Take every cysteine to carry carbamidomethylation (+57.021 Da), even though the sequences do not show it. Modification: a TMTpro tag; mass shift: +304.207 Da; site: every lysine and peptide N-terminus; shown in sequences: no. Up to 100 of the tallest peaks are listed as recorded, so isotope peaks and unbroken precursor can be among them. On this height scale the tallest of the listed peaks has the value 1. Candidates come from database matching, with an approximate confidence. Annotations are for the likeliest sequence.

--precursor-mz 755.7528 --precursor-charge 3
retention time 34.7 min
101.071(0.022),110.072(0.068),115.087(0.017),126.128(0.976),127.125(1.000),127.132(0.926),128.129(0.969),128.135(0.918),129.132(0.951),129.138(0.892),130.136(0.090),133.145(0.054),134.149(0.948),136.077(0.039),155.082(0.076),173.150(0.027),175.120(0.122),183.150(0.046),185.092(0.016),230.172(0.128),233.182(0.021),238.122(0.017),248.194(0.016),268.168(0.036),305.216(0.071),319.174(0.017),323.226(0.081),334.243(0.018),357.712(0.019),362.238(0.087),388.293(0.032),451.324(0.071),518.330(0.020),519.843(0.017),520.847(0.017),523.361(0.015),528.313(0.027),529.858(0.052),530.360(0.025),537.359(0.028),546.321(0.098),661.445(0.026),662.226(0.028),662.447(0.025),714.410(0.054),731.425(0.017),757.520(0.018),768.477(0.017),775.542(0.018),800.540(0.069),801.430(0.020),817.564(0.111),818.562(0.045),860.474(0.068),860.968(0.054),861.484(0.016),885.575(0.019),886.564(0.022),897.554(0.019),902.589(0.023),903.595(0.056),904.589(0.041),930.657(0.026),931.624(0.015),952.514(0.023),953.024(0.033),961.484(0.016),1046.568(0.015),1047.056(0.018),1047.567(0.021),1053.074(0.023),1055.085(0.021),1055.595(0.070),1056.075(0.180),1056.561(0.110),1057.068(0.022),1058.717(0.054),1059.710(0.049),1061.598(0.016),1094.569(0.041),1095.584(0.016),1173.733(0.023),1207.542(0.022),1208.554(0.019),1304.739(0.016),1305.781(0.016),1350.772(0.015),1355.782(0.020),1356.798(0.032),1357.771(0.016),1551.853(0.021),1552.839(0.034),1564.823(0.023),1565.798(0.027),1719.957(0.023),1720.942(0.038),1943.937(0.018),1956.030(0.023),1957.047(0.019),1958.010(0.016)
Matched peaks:
- tag reporter, 127.125
- tag reporter, 126.128
- tag reporter, 128.129
- tag reporter, 129.132
- tag reporter, 134.149
- tag reporter, 127.132
- tag reporter, 128.135
- tag reporter, 129.138
- y1, 175.120
- y4, 817.564
- b3, 546.321
- tag reporter, 130.136
- b1, 362.238
- whole tag, 305.216
- y4-NH3, 800.540
- y12^2, 860.474
- b5, 714.410
- y6, 1058.717
- y12^2 iso1, 860.968
- tag reporter, 133.145
- y6^2, 529.858
- y4 iso1, 818.562
- b3-H2O, 528.313
- y5, 930.657
- y6^2 iso1, 530.360
- y7, 1173.733
- y14^2, 952.514
- y12, 1719.957
- imm(Q), 101.071
- b9, 1207.542
- y10, 1551.853
- b6, 801.430
- a3, 518.330
- b9 iso1, 1208.554
- a1, 334.243
- b7, 961.484
Plausible peptides:
  GPSPASCMDQLPIKR, 99%
PTMs: only the fixed ones
Formula: C85[13C]14H167N23[15N]4O28S2
Calculated mass: 2264.2266 Da
Mass error: +4.4 ppm
Explained intensity: 81%
Bond coverage: 10 of 14
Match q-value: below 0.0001
From protein: Synaptotagmin-11 (Syt11, Q9R0N3)
Species: Mus musculus
Observed mass: 2264.237 Da

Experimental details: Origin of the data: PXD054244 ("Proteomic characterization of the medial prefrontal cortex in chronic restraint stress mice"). The material is from Mus musculus. The sample: material: medial prefrontal cortex. Proteins were proteolysed with trypsin. Instrument = Orbitrap Fusion Lumos.